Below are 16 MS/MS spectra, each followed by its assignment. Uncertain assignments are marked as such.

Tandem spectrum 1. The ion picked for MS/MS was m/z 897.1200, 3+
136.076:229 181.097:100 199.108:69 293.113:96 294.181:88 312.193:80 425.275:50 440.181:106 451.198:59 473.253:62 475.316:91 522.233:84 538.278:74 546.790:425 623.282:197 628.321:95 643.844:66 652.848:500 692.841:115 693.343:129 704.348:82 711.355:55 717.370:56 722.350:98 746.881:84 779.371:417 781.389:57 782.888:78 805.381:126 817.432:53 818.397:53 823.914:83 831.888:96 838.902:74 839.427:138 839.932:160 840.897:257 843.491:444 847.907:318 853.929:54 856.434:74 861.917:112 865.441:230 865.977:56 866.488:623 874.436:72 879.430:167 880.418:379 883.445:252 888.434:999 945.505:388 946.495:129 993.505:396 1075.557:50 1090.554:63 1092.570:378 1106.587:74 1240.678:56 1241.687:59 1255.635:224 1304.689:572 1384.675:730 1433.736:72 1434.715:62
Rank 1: (itraq8)-AVNGNGQFYEPTILTGVTAEM(ox)R with an M+1 precursor
Conf.: 99%
Competing matches: nothing close
Labelled peaks: 136.076 [imm(Y)], 181.097 [internal-PT-H2O], 199.108 [internal-PT], 293.113 [internal-YE], 294.181 [internal-PTI-H2O], 312.193 [internal-PTI], 425.275 [internal-PTIL], 440.181 [internal-FYE], 451.198 [y3], 475.316 [b2], 522.233 [y4], 623.282 [y5], 643.844 [y12-H2O 2+], 652.848 [y12 2+], 717.370 [y13 2+], 722.350 [y6], 779.371 [y7], 880.418 [y8], 945.505 [b7], 993.505 [y9], 1075.557 [b8-NH3], 1092.570 [b8], 1106.587 [y10], 1255.635 [b9], 1304.689 [y12], 1384.675 [b10], 1433.736 [y13]

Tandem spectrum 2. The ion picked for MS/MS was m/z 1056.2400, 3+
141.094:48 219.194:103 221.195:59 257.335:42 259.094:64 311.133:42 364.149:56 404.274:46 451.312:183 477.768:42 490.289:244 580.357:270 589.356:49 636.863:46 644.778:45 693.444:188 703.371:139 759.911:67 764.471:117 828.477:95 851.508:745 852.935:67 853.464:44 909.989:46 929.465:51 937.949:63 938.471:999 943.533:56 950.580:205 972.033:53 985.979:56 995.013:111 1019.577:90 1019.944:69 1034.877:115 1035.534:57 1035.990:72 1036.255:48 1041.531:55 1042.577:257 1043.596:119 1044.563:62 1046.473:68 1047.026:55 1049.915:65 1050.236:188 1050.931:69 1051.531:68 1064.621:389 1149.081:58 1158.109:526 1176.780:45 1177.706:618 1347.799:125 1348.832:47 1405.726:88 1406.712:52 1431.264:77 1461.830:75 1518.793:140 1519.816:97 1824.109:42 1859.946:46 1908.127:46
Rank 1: (itraq8)-GQPQIDVTFDIDANGILNVSAIEK(itraq8) with an M+1 precursor
Conf.: 85%
Competing matches: (itraq8)-GQPQIDVTFDIDAN(deam)GILNVSAIEK(itraq8) - 10%
The 1 Da shift has two readings: isotope or deamidation.
Labelled peaks for the leading candidate: 364.149 [internal-TFD], 451.312 [y1], 490.289 [b2], 580.357 [y2], 589.356 [y8 2+], 693.444 [y3], 764.471 [y4], 828.477 [b5], 851.508 [y5], 943.533 [b6], 950.580 [y6], 1042.577 [b7], 1049.915 [precursor-H2O 3+], 1050.236 [precursor-NH3 3+], 1064.621 [y7], 1177.706 [y8], 1347.799 [y10], 1405.726 [b10], 1461.830 [y11], 1518.793 [b11]

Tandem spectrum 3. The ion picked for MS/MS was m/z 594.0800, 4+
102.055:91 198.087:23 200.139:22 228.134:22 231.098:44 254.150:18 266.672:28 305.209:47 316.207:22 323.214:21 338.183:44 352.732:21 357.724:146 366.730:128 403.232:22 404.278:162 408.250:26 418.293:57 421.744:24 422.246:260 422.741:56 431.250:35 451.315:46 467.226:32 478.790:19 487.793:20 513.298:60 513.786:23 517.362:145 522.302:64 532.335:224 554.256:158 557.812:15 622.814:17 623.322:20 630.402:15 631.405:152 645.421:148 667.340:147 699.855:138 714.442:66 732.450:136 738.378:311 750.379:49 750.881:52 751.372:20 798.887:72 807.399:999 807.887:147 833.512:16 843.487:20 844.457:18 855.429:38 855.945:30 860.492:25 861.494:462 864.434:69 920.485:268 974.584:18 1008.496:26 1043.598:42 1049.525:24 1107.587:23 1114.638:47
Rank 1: (itraq8)-INIIDTPGHVDFTLEVER with an M+1 precursor
Conf.: 70%
Competing matches: (itraq8)-INIIDTPGHVDFTIEVER with an M+1 precursor - 30%
I/L variants: identical fragment masses.
Labelled peaks for the leading candidate: 102.055 [imm(E)], 403.232 [y3], 418.293 [b1], 532.335 [b2], 622.814 [y10 2+], 645.421 [b3], 699.855 [y12 2+], 750.379 [y13 2+], 750.881 [y13 2+ iso1], 798.887 [y14-H2O 2+], 807.887 [y14 2+], 855.429 [y15-H2O 2+], 855.945 [b13-NH3 2+], 864.434 [y15 2+], 974.584 [b6], 1008.496 [y8], 1107.587 [y9]

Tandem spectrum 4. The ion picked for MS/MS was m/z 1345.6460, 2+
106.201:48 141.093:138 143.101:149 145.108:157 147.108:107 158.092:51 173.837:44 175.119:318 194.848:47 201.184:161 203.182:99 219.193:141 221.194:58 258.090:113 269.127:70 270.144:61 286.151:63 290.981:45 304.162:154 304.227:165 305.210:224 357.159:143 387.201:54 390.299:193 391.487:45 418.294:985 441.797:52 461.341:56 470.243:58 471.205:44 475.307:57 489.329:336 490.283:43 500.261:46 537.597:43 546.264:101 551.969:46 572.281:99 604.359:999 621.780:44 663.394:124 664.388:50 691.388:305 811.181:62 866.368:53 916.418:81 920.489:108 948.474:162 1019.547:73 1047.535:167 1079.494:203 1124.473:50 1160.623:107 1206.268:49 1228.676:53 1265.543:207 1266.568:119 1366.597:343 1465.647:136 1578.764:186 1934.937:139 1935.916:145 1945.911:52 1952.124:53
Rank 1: (itraq8)-LADSPC(cam)VLVTGEYGWTANM(ox)ER with an M+1 precursor
Conf.: 55%
Competing matches: (itraq8)-LADSPC(cam)VLVTGEYGW(ox)TANMER with an M+1 precursor - 30%
Localization is not certain.
Labelled peaks for the leading candidate: 158.092 [y1-NH3], 175.119 [y1], 258.090 [internal-PC(cam)], 286.151 [y2-H2O], 304.162 [y2], 305.210 [cleaved tag], 357.159 [internal-PC(cam)V], 390.299 [a1], 418.294 [b1], 461.341 [a2], 470.243 [internal-PC(cam)VL], 489.329 [b2], 604.359 [b3], 663.394 [a4], 691.388 [b4], 916.418 [y8-CH4SO], 948.474 [b6], 1019.547 [a7], 1047.535 [b7], 1160.623 [b8], 1265.543 [y11-CH4SO], 1366.597 [y12-CH4SO], 1934.937 [b15-H2O]

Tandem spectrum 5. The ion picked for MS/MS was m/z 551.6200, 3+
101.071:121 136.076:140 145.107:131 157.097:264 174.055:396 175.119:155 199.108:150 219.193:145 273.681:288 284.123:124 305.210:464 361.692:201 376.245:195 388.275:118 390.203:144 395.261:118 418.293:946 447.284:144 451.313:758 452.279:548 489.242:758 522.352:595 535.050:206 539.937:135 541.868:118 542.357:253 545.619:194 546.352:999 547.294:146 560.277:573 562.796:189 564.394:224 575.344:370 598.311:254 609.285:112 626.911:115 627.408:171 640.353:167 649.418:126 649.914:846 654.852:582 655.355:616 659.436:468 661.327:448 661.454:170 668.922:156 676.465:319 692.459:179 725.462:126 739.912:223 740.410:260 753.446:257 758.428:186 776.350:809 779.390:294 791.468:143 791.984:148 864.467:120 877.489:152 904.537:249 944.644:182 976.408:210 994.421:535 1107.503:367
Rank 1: (itraq8)-LQIW(diox)DTAGQER
Conf.: 85%
Competing matches: nothing close
Labelled peaks: 101.071 [imm(Q)], 175.119 [y1], 305.210 [cleaved tag], 418.293 [b1], 489.242 [y4], 545.619 [precursor-H2O 3+], 546.352 [b2], 560.277 [y5], 609.285 [y10-H2O 2+], 659.436 [b3], 661.327 [y6], 776.350 [y7], 976.408 [y8-H2O], 994.421 [y8], 1107.503 [y9]

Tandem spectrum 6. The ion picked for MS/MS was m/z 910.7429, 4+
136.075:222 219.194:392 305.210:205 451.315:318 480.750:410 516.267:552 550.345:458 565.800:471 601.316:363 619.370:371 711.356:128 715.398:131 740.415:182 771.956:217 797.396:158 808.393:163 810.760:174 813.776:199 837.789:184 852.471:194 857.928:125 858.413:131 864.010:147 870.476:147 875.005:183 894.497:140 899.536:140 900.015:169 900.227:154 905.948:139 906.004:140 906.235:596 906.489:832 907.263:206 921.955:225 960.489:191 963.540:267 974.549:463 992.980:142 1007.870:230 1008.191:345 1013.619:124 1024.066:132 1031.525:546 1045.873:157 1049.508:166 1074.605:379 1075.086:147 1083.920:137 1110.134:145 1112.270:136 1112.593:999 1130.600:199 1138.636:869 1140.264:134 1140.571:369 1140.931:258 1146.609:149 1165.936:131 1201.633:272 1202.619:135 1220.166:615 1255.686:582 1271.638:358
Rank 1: unassigned

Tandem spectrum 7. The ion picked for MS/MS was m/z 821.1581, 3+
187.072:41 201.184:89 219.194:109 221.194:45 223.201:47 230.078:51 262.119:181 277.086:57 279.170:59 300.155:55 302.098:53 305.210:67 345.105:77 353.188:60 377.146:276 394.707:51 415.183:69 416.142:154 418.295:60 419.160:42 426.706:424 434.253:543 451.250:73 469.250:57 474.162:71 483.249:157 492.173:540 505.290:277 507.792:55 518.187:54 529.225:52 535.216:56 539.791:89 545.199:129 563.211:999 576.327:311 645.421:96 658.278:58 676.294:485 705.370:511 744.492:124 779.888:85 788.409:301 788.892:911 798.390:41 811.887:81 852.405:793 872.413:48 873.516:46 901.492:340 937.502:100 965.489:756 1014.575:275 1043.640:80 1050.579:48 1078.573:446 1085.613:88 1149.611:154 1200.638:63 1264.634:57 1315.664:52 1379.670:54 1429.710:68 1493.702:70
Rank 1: (itraq8)-IINVIGEPVDEK(itraq8)GPIFL
Conf.: 30%
Competing matches: nothing close
Labelled peaks: 279.170 [y2], 305.210 [cleaved tag], 418.295 [b1], 645.421 [b3], 744.492 [b4], 1043.640 [b7]

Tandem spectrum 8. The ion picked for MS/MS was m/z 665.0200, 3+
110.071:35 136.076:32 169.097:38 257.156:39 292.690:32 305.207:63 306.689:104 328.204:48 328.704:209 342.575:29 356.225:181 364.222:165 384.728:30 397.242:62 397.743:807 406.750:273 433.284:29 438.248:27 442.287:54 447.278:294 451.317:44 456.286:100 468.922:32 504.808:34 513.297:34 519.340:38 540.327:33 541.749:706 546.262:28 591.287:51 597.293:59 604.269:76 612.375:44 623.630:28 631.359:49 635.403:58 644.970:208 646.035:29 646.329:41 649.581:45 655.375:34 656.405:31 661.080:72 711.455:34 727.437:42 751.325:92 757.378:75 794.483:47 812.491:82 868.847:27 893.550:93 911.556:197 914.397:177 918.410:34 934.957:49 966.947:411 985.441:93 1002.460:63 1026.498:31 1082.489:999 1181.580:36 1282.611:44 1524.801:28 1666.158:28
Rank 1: (itraq8)-HAVVTVPAYFNDAQ(deam)R
Conf.: 65%
Competing matches: (itraq8)-HAVVTVPAYFN(deam)DAQR - 30%
Localization is not certain.
Labelled peaks for the leading candidate: 110.071 [imm(H)], 136.076 [imm(Y)], 169.097 [internal-PA], 257.156 [b2 2+], 306.689 [b3 2+], 356.225 [b4 2+], 397.242 [internal-VTVP], 397.743 [b5-H2O 2+], 406.750 [b5 2+], 447.278 [b6-H2O 2+], 456.286 [b6 2+], 504.808 [b7 2+], 540.327 [b8 2+], 541.749 [y9 2+], 591.287 [y10 2+], 604.269 [y5], 612.375 [b3], 711.455 [b4], 751.325 [y6], 794.483 [b5-H2O], 812.491 [b5], 893.550 [b6-H2O], 911.556 [b6], 914.397 [y7], 985.441 [y8], 1082.489 [y9], 1181.580 [y10], 1282.611 [y11]

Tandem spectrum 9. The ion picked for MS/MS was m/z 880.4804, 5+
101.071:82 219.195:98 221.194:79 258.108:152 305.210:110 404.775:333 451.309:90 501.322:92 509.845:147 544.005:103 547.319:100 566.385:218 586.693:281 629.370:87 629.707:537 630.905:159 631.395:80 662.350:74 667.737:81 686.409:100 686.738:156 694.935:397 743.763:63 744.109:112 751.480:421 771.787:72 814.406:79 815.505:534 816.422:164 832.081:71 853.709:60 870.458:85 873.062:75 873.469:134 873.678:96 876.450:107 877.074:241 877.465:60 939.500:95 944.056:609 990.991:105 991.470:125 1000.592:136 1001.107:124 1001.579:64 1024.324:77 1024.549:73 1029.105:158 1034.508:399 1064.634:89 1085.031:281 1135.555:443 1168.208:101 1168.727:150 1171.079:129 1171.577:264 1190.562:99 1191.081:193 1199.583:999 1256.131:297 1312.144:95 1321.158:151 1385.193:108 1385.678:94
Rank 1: (itraq8)-AK(itraq8)PLLEQLQQELGATTSNDVK(itraq8)NDDVDDTTLGR with an M+1 precursor
Conf.: 99%
Competing matches: nothing close
Labelled peaks: 101.071 [imm(Q)], 258.108 [internal-EQ], 305.210 [cleaved tag], 404.775 [b2 2+], 509.845 [b4 2+], 547.319 [y5], 566.385 [b5 2+], 630.905 [b6 2+], 662.350 [y6], 694.935 [b7 2+], 751.480 [b8 2+], 815.505 [b9 2+], 876.450 [y8], 944.056 [b11 2+], 990.991 [y15 2+], 991.470 [y9], 1000.592 [b12 2+], 1029.105 [b13 2+], 1034.508 [y16 2+], 1064.634 [b14 2+], 1085.031 [y17 2+], 1135.555 [y18 2+], 1171.079 [y19 2+], 1171.577 [y19 2+ iso1], 1190.562 [y20-H2O 2+], 1191.081 [y20-NH3 2+], 1199.583 [y20 2+], 1256.131 [y21 2+], 1312.144 [y22-NH3 2+]

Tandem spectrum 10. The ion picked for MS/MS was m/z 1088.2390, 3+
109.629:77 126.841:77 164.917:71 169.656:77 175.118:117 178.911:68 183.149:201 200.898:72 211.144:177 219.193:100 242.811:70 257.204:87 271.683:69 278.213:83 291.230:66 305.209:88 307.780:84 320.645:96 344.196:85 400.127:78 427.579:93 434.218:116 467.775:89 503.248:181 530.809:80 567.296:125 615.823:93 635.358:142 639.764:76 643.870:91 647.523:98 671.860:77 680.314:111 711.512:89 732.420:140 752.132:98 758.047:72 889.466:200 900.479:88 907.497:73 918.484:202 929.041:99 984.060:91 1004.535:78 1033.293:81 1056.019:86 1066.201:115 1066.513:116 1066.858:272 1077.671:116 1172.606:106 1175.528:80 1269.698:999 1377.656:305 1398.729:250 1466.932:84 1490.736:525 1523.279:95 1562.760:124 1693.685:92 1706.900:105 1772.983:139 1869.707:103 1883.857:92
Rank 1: (itraq8)-QIDAWNTDELPIYEPGLLEVVQVC(cam)R with an M+1 precursor
Conf.: 90%
Competing matches: nothing close
Labelled peaks: 175.118 [y1], 434.218 [y3], 503.248 [internal-PIYE], 635.358 [y11 2+], 732.420 [b4], 889.466 [y7], 900.479 [b5-H2O], 918.484 [b5], 1172.606 [y20 2+], 1269.698 [y11], 1377.656 [b9], 1398.729 [y12], 1490.736 [b10]

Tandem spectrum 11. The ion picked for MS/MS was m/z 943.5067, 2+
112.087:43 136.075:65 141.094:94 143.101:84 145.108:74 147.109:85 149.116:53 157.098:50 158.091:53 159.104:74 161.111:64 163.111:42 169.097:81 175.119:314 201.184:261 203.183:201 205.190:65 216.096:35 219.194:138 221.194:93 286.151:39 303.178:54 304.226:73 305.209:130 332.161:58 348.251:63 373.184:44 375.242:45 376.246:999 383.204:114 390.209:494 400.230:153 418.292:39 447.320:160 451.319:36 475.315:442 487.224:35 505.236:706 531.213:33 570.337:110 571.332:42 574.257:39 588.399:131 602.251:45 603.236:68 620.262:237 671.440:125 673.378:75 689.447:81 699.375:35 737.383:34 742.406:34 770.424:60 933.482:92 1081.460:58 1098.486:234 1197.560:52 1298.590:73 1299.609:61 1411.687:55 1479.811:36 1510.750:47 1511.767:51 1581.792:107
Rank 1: (itraq8)-AVITVPAYFN(deam)DSQR
Conf.: 99%
Competing matches: nothing close
Labelled peaks: 112.087 [imm(R-NH3)], 136.075 [imm(Y)], 158.091 [y1-NH3], 169.097 [internal-PA], 175.119 [y1], 216.096 [internal-SQ], 286.151 [y2-NH3], 303.178 [y2], 332.161 [internal-PAY], 348.251 [a1], 373.184 [y3-NH3], 376.246 [b1], 390.209 [y3], 447.320 [a2], 475.315 [b2], 487.224 [y4-H2O], 505.236 [y4], 588.399 [b3], 602.251 [y5-H2O], 603.236 [y5-NH3], 620.262 [y5], 671.440 [b4-H2O], 689.447 [b4], 1081.460 [y9-NH3], 1098.486 [y9], 1197.560 [y10], 1298.590 [y11], 1411.687 [y12], 1510.750 [y13]

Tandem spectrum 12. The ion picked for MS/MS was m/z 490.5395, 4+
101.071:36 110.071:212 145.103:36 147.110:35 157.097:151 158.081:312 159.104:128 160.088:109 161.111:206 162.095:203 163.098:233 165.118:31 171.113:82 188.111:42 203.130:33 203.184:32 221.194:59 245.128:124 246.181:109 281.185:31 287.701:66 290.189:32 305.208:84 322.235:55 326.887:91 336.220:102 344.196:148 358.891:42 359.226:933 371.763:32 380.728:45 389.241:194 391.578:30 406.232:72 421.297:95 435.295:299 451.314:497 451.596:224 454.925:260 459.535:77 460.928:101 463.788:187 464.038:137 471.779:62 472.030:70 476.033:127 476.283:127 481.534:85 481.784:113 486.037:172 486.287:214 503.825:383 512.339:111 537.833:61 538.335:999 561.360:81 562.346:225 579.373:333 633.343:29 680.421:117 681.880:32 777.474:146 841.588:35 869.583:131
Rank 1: (itraq8)-LRPVVH(ox)C(cam)PTQK(itraq8)
Conf.: 55%
Competing matches: (itraq8)-LRPVVHC(cam)P(ox)TQK(itraq8) - 10%
Localization is not certain.
Labelled peaks for the leading candidate: 101.071 [imm(Q)], 110.071 [imm(H)], 287.701 [b2 2+], 290.189 [y2 2+], 380.728 [y4-NH3 2+], 389.241 [y4 2+], 435.295 [b5 2+], 451.314 [y1], 460.928 [b9 3+], 486.037 [precursor-H2O 4+], 486.287 [precursor-NH3 4+], 561.360 [y2-H2O], 562.346 [y2-NH3], 579.373 [y2], 680.421 [y3], 681.880 [b9-H2O 2+], 777.474 [y4], 841.588 [a5], 869.583 [b5]

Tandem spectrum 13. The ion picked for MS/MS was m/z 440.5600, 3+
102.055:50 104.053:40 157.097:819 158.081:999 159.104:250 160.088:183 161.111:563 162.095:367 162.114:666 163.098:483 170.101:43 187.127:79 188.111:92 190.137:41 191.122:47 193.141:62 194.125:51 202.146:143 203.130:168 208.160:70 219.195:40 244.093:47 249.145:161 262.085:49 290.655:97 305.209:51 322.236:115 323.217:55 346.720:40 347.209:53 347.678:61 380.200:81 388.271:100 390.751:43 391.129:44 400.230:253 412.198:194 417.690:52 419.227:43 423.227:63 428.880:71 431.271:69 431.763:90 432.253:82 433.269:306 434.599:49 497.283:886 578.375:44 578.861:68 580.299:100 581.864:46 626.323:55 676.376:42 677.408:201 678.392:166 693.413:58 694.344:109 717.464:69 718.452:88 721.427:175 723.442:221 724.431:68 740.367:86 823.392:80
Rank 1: (itraq8)-QM(ox)NEPPGAR
Conf.: 99%
Competing matches: nothing close
Labelled peaks: 102.055 [imm(E)], 104.053 [imm(M)], 249.145 [y5 2+], 391.129 [internal-M(ox)NE], 400.230 [y4], 419.227 [precursor-CH4SO 3+], 433.269 [b1], 497.283 [y5], 580.299 [b2], 626.323 [y6], 694.344 [b3], 740.367 [y7], 823.392 [b4]

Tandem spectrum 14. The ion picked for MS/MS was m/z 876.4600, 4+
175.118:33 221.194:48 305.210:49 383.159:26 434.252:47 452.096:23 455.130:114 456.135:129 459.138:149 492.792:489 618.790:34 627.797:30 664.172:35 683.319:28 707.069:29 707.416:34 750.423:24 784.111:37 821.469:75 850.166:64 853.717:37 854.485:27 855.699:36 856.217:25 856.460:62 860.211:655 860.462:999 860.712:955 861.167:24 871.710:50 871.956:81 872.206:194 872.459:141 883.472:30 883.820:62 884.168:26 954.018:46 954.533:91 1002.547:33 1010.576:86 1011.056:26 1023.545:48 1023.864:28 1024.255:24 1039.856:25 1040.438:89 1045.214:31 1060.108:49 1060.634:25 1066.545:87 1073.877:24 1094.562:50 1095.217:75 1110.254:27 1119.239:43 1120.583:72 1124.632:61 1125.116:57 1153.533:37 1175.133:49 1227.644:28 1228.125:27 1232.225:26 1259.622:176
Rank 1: (itraq8)-EGM(ox)TDADLTEVINK(itraq8)NFDLRPGC(cam)IIR with an M+1 precursor
Conf.: 90%
Competing matches: nothing close
Labelled peaks: 175.118 [y1], 305.210 [cleaved tag], 434.252 [b1], 492.792 [y8 2+], 707.069 [y15 3+], 821.469 [y18 3+], 860.211 [precursor-CH4SO 4+], 860.462 [precursor-CH4SO 4+ iso1], 860.712 [precursor-CH4SO 4+ iso2], 871.710 [precursor-H2O 4+], 871.956 [precursor-NH3 4+], 872.206 [precursor-NH3 4+ iso1], 872.459 [precursor-NH3 4+ iso2], 883.472 [y20 3+], 954.018 [y13 2+], 1010.576 [y14 2+], 1023.545 [y24 3+], 1040.438 [b7], 1060.108 [y15 2+], 1124.632 [y16 2+], 1153.533 [b8], 1175.133 [y17 2+], 1259.622 [b17 2+]

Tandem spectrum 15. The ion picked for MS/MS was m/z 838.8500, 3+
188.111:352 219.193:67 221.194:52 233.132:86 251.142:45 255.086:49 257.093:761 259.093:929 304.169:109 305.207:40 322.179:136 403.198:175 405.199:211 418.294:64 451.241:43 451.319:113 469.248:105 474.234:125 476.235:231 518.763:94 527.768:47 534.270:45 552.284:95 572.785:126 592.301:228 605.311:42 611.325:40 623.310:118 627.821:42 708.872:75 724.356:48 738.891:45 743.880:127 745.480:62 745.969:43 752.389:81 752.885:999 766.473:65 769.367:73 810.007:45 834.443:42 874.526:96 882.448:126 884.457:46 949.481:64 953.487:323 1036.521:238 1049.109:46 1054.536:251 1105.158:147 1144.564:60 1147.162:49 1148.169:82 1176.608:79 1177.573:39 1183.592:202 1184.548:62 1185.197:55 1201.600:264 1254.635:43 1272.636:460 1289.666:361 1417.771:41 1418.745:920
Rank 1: no confident match

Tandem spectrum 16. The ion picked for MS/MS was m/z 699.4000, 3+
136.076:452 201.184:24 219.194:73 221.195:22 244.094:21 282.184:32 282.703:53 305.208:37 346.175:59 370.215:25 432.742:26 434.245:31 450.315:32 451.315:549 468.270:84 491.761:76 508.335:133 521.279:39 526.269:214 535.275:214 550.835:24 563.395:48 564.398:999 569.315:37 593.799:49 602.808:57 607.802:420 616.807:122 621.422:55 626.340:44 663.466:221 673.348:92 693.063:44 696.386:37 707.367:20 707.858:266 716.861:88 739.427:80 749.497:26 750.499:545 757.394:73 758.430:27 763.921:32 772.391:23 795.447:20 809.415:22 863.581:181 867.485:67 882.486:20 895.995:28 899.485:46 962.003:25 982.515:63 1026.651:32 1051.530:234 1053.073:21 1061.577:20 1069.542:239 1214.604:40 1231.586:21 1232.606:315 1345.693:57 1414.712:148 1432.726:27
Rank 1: (itraq8)-YTGLQDSYLSVIK(itraq8) with an M+1 precursor
Conf.: 99%
Competing matches: nothing close
Labelled peaks: 136.076 [imm(Y)], 244.094 [internal-QD], 282.703 [y2 2+], 451.315 [y1], 468.270 [b1], 564.398 [y2], 569.315 [b2], 626.340 [b3], 663.466 [y3], 693.063 [precursor-H2O 3+], 739.427 [b4], 750.499 [y4], 863.581 [y5], 867.485 [b5], 982.515 [b6], 1026.651 [y6], 1051.530 [b7-H2O], 1069.542 [b7], 1214.604 [b8-H2O], 1232.606 [b8], 1345.693 [b9], 1414.712 [b10-H2O], 1432.726 [b10]

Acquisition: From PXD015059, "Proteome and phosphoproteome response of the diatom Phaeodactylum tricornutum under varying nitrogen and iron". Derived from Phaeodactylum tricornutum. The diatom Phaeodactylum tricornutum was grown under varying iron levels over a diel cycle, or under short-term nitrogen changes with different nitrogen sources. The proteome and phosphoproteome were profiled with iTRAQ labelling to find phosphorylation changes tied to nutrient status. Digestion of the proteins employed trypsin. Acquired on LTQ Orbitrap Velos.